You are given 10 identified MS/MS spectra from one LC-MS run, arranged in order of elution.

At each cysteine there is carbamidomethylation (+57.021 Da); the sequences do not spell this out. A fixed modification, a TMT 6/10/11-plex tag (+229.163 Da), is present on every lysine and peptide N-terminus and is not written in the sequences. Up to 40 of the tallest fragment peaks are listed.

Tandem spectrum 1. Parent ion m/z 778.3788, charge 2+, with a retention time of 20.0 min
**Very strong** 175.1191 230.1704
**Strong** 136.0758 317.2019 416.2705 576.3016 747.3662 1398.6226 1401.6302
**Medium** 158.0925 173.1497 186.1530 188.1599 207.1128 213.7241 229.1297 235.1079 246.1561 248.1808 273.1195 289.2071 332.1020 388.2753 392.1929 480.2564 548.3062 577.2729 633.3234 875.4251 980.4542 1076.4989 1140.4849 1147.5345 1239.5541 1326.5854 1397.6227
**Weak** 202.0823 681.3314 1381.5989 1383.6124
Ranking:
#1 SVCGNQSNAYAR (99%)
Mods: only the fixed ones
Calculated mass: 1554.7412 Da
Peaks accounted for:
* 136.0758 = Y immonium
* 158.0925 = y1-NH3
* 175.1191 = y1
* 202.0823 = int(SN)
* 207.1128 = int(AY-CO)
* 229.1297 = y2-NH3
* 230.1704 = whole tag
* 235.1079 = int(AY)
* 246.1561 = y2
* 273.1195 = int(SNA)
* 289.2071 = a1
* 317.2019 = b1
* 332.1020 = int(CGN)
* 388.2753 = a2
* 392.1929 = y3-NH3
* 416.2705 = b2
* 480.2564 = y4
* 548.3062 = a3
* 576.3016 = b3
* 577.2729 = y5-NH3
* 633.3234 = b4
* 681.3314 = y6
* 747.3662 = b5
* 875.4251 = b6
* 980.4542 = y9
* 1076.4989 = b8
* 1140.4849 = y10
* 1147.5345 = b9
* 1239.5541 = y11

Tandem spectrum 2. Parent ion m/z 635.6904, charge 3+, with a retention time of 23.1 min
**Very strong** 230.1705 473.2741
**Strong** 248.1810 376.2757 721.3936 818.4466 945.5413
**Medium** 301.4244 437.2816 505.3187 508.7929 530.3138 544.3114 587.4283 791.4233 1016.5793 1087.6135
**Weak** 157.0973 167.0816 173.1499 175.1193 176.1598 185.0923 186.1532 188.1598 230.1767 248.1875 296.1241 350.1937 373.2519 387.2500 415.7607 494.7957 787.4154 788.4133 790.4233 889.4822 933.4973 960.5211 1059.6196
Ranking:
#1 KGEGDAAPSEEK (99%)
Mods: only the fixed ones
Calculated mass: 1904.0460 Da
Peaks accounted for:
* 157.0973 = int(PS-CO)
* 167.0816 = int(PS-H2O)
* 185.0923 = int(PS)
* 230.1705 = whole tag
* 376.2757 = y1
* 387.2500 = b3^2
* 415.7607 = b4^2
* 473.2741 = b5^2
* 505.3187 = y2
* 508.7929 = b6^2
* 544.3114 = b7^2
* 587.4283 = b1
* 721.3936 = y4
* 818.4466 = y5
* 889.4822 = y6
* 945.5413 = b5
* 960.5211 = y7
* 1016.5793 = b6
* 1059.6196 = a7
* 1087.6135 = b7

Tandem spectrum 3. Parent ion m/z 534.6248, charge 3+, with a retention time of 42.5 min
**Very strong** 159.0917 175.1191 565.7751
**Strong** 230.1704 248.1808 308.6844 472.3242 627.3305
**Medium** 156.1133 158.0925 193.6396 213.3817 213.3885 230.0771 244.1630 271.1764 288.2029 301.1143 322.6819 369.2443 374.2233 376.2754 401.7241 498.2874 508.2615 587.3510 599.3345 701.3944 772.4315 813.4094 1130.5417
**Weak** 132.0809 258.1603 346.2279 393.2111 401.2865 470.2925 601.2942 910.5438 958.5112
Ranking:
#1 REEWANDALLR (99%)
Mods: only the fixed ones
Calculated mass: 1600.8524 Da
Peaks accounted for:
* 158.0925 = y1-NH3
* 159.0917 = W immonium
* 175.1191 = y1
* 193.6396 = b1^2
* 230.0771 = int(ND)
* 230.1704 = whole tag
* 258.1603 = b2^2
* 271.1764 = y2-NH3
* 288.2029 = y2
* 301.1143 = int(AND)
* 322.6819 = b3^2
* 401.2865 = y3
* 472.3242 = y4
* 498.2874 = b2-NH3
* 508.2615 = b6^2
* 565.7751 = b7^2
* 587.3510 = y5
* 601.2942 = b8^2
* 627.3305 = b3-NH3
* 701.3944 = y6
* 772.4315 = y7
* 813.4094 = b4-NH3
* 958.5112 = y8
* 1130.5417 = b7

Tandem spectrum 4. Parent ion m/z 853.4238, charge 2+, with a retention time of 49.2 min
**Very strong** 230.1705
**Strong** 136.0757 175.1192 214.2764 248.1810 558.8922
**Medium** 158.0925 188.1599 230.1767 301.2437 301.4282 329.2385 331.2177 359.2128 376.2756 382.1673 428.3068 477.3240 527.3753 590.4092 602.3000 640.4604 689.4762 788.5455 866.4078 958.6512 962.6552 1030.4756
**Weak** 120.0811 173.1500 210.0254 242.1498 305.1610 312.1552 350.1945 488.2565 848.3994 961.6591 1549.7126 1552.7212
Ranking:
#1 EENYTYIQNFR (99%)
Mods: only the fixed ones
Calculated mass: 1704.8310 Da
Peaks accounted for:
* 120.0811 = F immonium
* 136.0757 = Y immonium
* 158.0925 = y1-NH3
* 175.1192 = y1
* 230.1705 = whole tag
* 305.1610 = y2-NH3
* 331.2177 = a1
* 359.2128 = b1
* 488.2565 = b2
* 602.3000 = b3
* 848.3994 = b5-H2O
* 866.4078 = b5

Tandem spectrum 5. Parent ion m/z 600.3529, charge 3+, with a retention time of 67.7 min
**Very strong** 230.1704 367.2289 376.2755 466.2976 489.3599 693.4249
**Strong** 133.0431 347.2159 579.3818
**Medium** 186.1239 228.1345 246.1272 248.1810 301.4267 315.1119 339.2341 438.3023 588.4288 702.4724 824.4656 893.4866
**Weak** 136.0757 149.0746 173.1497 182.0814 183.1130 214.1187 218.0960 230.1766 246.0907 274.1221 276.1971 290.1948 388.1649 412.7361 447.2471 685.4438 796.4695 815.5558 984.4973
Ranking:
#1 HVINMCLNVIK (99%)
Mods: only the fixed ones
Calculated mass: 1798.0363 Da
Peaks accounted for:
* 133.0431 = C(cam) immonium
* 186.1239 = int(NV-CO)
* 214.1187 = int(NV)
* 218.0960 = int(NM-CO)
* 228.1345 = int(IN)
* 230.1704 = whole tag
* 246.0907 = int(NM)
* 246.1272 = int(CL-CO)
* 274.1221 = int(CL)
* 290.1948 = b3^2
* 339.2341 = a1
* 347.2159 = b4^2
* 367.2289 = b1
* 376.2755 = y1
* 388.1649 = int(CLN)
* 412.7361 = b5^2
* 438.3023 = a2
* 466.2976 = b2
* 489.3599 = y2
* 579.3818 = b3
* 588.4288 = y3
* 685.4438 = y4-NH3
* 693.4249 = b4
* 702.4724 = y4
* 796.4695 = a5
* 815.5558 = y5
* 824.4656 = b5
* 984.4973 = b6

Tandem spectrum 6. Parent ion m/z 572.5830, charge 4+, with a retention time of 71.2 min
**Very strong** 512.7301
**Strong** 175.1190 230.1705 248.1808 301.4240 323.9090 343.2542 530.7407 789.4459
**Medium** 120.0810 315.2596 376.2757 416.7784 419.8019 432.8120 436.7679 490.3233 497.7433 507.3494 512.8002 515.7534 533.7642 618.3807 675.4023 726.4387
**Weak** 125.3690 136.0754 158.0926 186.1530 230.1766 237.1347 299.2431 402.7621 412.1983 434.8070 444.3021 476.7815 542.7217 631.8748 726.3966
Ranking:
#1 IFQGNVHNFEKNLLR (99%)
Mods: only the fixed ones
Calculated mass: 2286.3003 Da
Peaks accounted for:
* 120.0810 = F immonium
* 158.0926 = y1-NH3
* 175.1190 = y1
* 230.1705 = whole tag
* 315.2596 = a1
* 343.2542 = b1
* 490.3233 = b2
* 618.3807 = b3
* 631.8748 = y8^2
* 675.4023 = b4
* 789.4459 = b5

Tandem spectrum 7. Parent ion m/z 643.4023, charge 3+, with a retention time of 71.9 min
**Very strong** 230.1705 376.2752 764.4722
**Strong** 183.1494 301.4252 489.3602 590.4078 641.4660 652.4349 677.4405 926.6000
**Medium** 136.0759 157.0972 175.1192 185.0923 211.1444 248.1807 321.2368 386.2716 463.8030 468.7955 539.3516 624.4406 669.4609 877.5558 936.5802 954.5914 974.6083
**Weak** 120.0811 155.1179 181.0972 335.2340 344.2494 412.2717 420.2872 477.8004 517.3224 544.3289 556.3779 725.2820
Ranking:
#1 RLGLPTSPLSSTLK (99%)
Mods: only the fixed ones
Calculated mass: 1927.1872 Da
Peaks accounted for:
* 157.0972 = int(SP-CO)
* 183.1494 = int(LP-CO)
* 185.0923 = int(SP)
* 211.1444 = int(LP)
* 230.1705 = whole tag
* 335.2340 = b4^2
* 376.2752 = y1
* 386.2716 = b1
* 468.7955 = b7-H2O^2
* 477.8004 = b7^2
* 489.3602 = y2
* 517.3224 = b8-H2O^2
* 539.3516 = b3-NH3
* 556.3779 = b3
* 590.4078 = y3
* 641.4660 = a4
* 652.4349 = b4-NH3
* 669.4609 = b4
* 677.4405 = y4
* 764.4722 = y5
* 877.5558 = y6
* 926.6000 = a7
* 936.5802 = b7-H2O
* 954.5914 = b7
* 974.6083 = y7

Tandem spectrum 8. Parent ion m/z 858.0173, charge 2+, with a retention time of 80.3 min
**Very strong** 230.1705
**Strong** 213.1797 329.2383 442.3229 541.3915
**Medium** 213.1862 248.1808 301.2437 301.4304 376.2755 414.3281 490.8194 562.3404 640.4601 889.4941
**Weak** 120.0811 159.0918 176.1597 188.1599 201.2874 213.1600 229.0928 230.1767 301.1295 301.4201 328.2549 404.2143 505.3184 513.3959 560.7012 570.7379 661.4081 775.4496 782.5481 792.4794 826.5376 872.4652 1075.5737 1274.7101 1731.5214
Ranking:
#1 VIVVWNNVGEK (99%)
Mods: only the fixed ones
Calculated mass: 1714.0183 Da
Peaks accounted for:
* 159.0918 = W immonium
* 213.1600 = int(IV)
* 229.0928 = int(NN)
* 230.1705 = whole tag
* 301.1295 = int(WN)
* 301.2437 = a1
* 329.2383 = b1
* 376.2755 = y1
* 414.3281 = a2
* 442.3229 = b2
* 505.3184 = y2
* 513.3959 = a3
* 541.3915 = b3
* 562.3404 = y3
* 640.4601 = b4
* 661.4081 = y4
* 775.4496 = y5
* 826.5376 = b5
* 872.4652 = y6-NH3
* 889.4941 = y6
* 1075.5737 = y7

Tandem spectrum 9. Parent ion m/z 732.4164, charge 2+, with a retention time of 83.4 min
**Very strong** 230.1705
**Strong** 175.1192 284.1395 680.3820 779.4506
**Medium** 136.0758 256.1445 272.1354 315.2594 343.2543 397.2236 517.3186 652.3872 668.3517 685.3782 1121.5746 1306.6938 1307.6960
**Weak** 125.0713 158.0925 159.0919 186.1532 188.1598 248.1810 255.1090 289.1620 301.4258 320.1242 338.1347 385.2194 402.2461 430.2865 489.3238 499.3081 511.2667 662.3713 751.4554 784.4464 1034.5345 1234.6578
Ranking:
#1 ISSYVPWINR (99%)
Mods: only the fixed ones
Calculated mass: 1462.8135 Da
Peaks accounted for:
* 136.0758 = Y immonium
* 158.0925 = y1-NH3
* 159.0919 = W immonium
* 175.1192 = y1
* 230.1705 = whole tag
* 256.1445 = int(PW-CO)
* 272.1354 = y2-NH3
* 284.1395 = int(PW)
* 289.1620 = y2
* 315.2594 = a1
* 320.1242 = int(SSY-H2O)
* 338.1347 = int(SSY)
* 343.2543 = b1
* 385.2194 = y3-NH3
* 397.2236 = int(PWI)
* 402.2461 = y3
* 430.2865 = b2
* 489.3238 = a3
* 499.3081 = b3-H2O
* 511.2667 = int(PWIN)
* 517.3186 = b3
* 652.3872 = a4
* 662.3713 = b4-H2O
* 668.3517 = y5-NH3
* 680.3820 = b4
* 685.3782 = y5
* 751.4554 = a5
* 779.4506 = b5
* 784.4464 = y6
* 1034.5345 = y8
* 1121.5746 = y9

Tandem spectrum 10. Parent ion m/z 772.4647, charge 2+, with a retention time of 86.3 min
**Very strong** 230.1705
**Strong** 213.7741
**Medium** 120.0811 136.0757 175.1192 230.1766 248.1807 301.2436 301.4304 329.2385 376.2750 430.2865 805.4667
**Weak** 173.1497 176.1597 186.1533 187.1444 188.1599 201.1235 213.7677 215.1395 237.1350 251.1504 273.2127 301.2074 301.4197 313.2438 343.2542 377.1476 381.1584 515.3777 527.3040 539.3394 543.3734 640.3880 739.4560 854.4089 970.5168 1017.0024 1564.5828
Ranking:
#1 VTLFDVTYK (99%)
Mods: only the fixed ones
Calculated mass: 1542.9063 Da
Peaks accounted for:
* 120.0811 = F immonium
* 136.0757 = Y immonium
* 230.1705 = whole tag
* 301.2436 = a1
* 329.2385 = b1
* 376.2750 = y1
* 430.2865 = b2
* 515.3777 = a3
* 539.3394 = y2
* 543.3734 = b3
* 640.3880 = y3
* 739.4560 = y4
* 805.4667 = b5

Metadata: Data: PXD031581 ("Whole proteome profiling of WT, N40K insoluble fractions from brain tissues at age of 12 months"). Species: Mus musculus. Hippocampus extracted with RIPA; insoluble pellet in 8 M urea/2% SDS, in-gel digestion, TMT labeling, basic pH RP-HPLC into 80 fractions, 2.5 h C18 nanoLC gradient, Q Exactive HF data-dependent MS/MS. Digest: trypsin. Tandem mass spectra were obtained on Q Exactive HF by means of HCD fragmentation.